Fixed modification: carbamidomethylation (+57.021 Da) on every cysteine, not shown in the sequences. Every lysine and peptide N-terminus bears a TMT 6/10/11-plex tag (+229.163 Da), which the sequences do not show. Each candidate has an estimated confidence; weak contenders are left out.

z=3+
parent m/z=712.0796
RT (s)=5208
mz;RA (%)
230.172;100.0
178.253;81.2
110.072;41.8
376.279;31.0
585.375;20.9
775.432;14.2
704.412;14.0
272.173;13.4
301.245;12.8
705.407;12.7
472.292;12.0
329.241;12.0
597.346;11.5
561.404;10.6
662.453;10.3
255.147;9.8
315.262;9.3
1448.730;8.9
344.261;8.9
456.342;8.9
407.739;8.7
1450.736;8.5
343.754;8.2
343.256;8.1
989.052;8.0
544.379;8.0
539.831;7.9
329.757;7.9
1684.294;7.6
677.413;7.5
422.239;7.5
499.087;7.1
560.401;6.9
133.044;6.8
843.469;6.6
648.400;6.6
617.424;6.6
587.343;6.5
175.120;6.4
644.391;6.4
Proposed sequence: VKPCYSIQDITVPR
P(correct): 99%
Calculated monoisotopic mass: 2133.2022 Da; Share of listed intensity explained: 40%; Bond coverage: 7 of 13; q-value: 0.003; Protein match: D-lactate dehydrogenase (Cytochrome) (Dhaf_4382, B8FVI5); Residues: 332-345; Species: Desulfitobacterium hafniense; Order not shown by the fragments: P3-S6, I7-D9, T11-V12
Identified fragments: 133.044 = imm. C(cam), 175.120 = y1, 230.172 = whole tag, 255.147 = y2-NH3, 272.173 = y2, 301.245 = a1, 329.241 = b1, 343.754 = b2++, 472.292 = y4, 585.375 = y5, 597.346 = b6++, 775.432 = b9++, 1448.730 = y12

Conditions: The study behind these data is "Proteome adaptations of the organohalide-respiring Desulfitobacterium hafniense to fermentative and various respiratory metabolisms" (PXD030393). The sample was obtained from Desulfitobacterium hafniense DCB-2. Recorded for this sample: strain: DCB-2; material: cells; extract: OFF-Gel peptide fraction; fraction: 12. Protein cleavage by trypsin. Acquired on Orbitrap Fusion Lumos with HCD.